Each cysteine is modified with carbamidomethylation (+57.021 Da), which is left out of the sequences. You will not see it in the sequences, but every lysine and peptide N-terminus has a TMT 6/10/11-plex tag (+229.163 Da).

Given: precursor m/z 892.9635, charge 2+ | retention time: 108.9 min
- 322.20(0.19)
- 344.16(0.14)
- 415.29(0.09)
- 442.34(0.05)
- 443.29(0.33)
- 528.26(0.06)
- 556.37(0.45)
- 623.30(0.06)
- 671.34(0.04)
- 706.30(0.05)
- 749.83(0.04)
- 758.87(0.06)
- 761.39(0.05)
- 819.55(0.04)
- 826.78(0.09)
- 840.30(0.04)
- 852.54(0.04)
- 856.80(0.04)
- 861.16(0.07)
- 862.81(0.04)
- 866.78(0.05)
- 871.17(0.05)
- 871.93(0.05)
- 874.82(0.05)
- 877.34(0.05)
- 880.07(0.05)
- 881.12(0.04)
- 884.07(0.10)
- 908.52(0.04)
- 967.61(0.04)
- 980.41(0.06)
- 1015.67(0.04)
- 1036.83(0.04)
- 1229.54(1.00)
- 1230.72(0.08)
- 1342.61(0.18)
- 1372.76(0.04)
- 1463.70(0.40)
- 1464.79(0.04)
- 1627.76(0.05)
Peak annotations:
322.20: y2
344.16: b1
415.29: a2
443.29: b2
528.26: a3
556.37: b3
671.34: y5
706.30: b5-H2O
884.07: p-H2O++
1229.54: y11
1230.72: y11 isotope
1342.61: y12
1463.70: b12
1464.79: b12 isotope
Proposed sequence: NVIPATMSASFDFR
Match confidence: good, 90%
PTMs: only the fixed ones; Calculated monoisotopic mass: 1783.9130 Da; Precursor error: -0.3 ppm; Matched intensity: 72%; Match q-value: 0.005; Source protein: Aminoacylase-1 (ACY1, Q03154); Precursor neutral mass: 1783.912 Da; Peptide ends: one end was not made by the enzyme

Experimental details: The sample originates from Homo sapiens. Recorded for this sample: fraction: 17. Cleavage enzyme: trypsin. Fragmentation by CID; spectra measured on Orbitrap Fusion Lumos. Fragment m/z values are accurate only to about 0.5.